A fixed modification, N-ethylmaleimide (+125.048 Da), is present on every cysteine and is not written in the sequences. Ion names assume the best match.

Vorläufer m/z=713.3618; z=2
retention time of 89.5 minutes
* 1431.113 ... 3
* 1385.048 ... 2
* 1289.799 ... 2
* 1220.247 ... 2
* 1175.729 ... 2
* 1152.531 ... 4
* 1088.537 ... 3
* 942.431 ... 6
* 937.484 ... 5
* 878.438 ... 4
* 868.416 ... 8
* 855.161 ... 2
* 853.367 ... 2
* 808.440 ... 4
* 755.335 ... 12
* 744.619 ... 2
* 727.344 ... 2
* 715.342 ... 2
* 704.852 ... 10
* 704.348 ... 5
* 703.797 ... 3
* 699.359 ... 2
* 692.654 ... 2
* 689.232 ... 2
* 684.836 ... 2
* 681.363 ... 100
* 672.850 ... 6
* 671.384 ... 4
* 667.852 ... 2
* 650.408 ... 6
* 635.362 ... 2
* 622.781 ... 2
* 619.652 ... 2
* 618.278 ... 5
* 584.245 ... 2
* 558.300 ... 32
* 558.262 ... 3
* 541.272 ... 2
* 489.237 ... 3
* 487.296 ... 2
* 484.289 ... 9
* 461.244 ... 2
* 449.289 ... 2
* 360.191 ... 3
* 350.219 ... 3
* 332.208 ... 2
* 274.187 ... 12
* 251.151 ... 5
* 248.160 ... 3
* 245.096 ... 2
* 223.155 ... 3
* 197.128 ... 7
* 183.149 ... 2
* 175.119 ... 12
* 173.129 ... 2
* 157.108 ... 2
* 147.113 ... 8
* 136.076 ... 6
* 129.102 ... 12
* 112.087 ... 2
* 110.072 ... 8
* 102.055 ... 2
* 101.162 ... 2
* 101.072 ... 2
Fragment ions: 175.119 y1 +R, 461.244 y4 +GQT, 558.300 y5 +P, 671.384 y6 +I, 808.440 y7 +H, 937.484 y8 +E, 197.128 b2 +[Delta:H(2)C(2)]-LG, 360.191 b3 +Y, 489.237 b4 +E, 618.278 b5 +E, 755.335 b6 +H, 868.416 b7 +I, 157.108 y1-H2O, 541.272 y5-NH3, 727.344 a6, 704.348 parent-H2O++, 704.852 parent-NH3++, 101.072 imm. Q, 102.055 imm. E, 110.072 imm. H, 112.087 imm. R-NH3, 136.076 imm. Y
Sequence: [Delta:H(2)C(2)]-LGYEEHIPGQTR
Reliability: fairly high, 85%
Calculated mass: 1424.7048 Da
Precursor mass error: +3.0 ppm
Intensity explained: 37%
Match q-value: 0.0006
Protein match: Protein clueless (clu, A1ZAB5)
Protein positions: 433-444
Taxon: Drosophila melanogaster
Order taken from the database: L1-G2, G9-T11

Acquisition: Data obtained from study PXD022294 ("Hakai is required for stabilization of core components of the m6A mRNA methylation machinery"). Organism: Drosophila melanogaster. Recorded for this sample: strain: S2R+; material: cells; genotype: control knockdown (lacZ dsRNA). Protease used: trypsin. Spectra were recorded on Q Exactive Plus using HCD fragmentation.